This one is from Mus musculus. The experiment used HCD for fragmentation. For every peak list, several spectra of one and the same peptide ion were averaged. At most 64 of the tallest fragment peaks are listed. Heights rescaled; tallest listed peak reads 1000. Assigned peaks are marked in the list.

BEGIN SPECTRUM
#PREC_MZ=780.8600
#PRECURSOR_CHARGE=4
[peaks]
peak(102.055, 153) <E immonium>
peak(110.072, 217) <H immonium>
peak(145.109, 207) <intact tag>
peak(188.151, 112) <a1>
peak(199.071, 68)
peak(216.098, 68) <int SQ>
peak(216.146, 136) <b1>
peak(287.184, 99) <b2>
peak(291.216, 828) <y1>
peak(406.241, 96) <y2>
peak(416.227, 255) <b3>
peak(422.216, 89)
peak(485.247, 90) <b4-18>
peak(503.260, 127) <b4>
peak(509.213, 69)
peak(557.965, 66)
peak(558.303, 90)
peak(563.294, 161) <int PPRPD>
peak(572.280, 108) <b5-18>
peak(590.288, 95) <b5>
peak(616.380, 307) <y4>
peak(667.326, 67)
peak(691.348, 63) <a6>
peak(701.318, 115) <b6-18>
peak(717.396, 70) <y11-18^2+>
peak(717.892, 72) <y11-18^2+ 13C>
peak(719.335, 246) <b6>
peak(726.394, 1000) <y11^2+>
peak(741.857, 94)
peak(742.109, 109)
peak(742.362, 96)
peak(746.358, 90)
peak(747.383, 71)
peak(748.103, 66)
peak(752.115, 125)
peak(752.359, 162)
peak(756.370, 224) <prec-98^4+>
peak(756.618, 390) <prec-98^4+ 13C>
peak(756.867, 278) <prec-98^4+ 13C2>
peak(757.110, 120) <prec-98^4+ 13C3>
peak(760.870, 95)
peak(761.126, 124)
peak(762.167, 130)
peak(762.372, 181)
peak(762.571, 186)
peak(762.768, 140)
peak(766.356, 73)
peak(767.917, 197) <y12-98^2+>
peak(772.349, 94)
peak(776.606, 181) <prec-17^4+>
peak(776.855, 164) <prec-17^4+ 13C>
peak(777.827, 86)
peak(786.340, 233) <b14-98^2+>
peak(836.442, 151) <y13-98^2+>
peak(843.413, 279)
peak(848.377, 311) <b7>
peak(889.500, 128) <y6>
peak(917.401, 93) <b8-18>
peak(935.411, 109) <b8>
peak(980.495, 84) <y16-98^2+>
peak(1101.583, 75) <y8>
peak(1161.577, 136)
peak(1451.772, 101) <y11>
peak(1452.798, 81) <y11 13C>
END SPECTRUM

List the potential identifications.
[+144.1021]-AAESSEESQSNSHT[+79.9663]PPRPDC[+57.0215]LPLDK[+144.1021]
Posterior probability: 95%

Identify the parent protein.
Tyrosine-protein phosphatase non-receptor type 12 (Ptpn12, P35831), residues 506 to 530.

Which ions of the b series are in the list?
b1, b2, b3, b4, b5, b6, b7 and b8.

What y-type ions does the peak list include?
y1, y2, y4, y6, y8 and y11.